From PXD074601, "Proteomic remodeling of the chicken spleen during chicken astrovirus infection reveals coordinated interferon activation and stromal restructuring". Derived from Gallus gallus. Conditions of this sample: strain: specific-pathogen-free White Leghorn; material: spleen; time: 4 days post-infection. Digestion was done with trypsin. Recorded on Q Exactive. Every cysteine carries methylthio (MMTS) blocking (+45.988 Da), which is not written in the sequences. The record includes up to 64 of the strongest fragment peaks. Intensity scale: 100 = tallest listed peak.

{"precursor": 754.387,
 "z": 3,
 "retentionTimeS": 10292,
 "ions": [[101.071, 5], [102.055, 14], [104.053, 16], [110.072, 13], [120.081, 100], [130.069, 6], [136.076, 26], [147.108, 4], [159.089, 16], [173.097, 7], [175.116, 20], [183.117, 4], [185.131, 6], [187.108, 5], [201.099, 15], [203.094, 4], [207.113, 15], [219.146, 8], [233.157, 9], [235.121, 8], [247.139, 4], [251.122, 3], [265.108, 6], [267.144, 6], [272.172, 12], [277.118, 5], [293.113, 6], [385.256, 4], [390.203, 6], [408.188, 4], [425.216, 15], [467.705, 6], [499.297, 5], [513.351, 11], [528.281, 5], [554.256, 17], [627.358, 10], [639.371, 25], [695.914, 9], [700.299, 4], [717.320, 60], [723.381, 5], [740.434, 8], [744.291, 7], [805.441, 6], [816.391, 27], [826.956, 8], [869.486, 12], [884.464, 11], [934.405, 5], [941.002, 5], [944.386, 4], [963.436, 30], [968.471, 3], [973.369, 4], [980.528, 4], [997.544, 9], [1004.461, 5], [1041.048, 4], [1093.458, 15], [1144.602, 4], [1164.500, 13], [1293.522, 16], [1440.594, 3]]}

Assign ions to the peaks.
{"120.081": "imm. F", "175.116": "y1", "102.055": "imm. E", "869.486": "y7", "272.172": "y2", "627.358": "y5", "997.544": "y8", "740.434": "y6", "390.203": "b3", "499.297": "y4", "101.071": "imm. Q", "1004.461": "b8", "1144.602": "y9", "980.528": "y8-17", "385.256": "y3"}

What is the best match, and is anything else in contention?
#1 LFELEEQDLFQEIQNLPR (confidence 0.99)